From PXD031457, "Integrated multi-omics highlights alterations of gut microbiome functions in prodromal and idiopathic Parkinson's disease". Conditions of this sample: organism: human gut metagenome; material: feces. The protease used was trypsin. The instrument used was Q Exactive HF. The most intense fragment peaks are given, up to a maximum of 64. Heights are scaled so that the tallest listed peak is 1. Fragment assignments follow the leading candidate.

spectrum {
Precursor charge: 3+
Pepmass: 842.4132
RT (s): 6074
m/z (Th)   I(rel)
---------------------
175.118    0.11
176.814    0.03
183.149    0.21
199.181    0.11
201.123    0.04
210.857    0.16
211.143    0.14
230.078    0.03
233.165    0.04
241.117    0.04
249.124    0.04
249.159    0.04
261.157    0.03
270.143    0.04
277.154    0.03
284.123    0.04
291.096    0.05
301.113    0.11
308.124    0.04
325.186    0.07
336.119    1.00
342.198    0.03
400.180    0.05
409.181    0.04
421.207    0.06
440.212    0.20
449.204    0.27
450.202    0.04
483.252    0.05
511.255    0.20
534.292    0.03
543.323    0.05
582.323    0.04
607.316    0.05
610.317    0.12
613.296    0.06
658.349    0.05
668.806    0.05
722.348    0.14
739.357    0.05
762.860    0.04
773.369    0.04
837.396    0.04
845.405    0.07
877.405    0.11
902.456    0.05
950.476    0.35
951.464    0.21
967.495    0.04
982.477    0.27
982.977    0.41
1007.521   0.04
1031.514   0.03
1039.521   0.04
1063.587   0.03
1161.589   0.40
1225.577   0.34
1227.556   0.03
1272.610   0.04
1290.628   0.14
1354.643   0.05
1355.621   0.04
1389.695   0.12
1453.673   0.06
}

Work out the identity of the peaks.
y1	175.118
int LP-CO	183.149
int LP	211.143
int ND	230.078
int YL-CO	249.159
int YL	277.154
int NDA	301.113
a3	308.124
int PIN	325.186
b3	336.119
int NDAV	400.180
y3	409.181
a4	421.207
int PIND	440.212
b4	449.204
b4 M+1	450.202
y8++	483.252
int PINDA	511.255
y5-CH4SO	543.323
y5	607.316
int PINDAV	610.317
y10++	613.296
y6-CH4SO	658.349
y11-H2O++	668.806
y6	722.348
y13++	762.860
y7-CH4SO	773.369
y7	837.396
y15-CH4SO++	845.405
y15++	877.405
b16++	902.456
y17-CH4SO++	950.476
b17-NH3++	951.464
y17++	982.477
y17++ M+1	982.977
y10-CH4SO	1161.589
y10	1225.577
y11-CH4SO	1290.628
y11	1354.643
y12-CH4SO	1389.695
y12	1453.673

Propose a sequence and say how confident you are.
DGYLLPINDAVEPYKDDVVM[+15.9949]SR [0.99]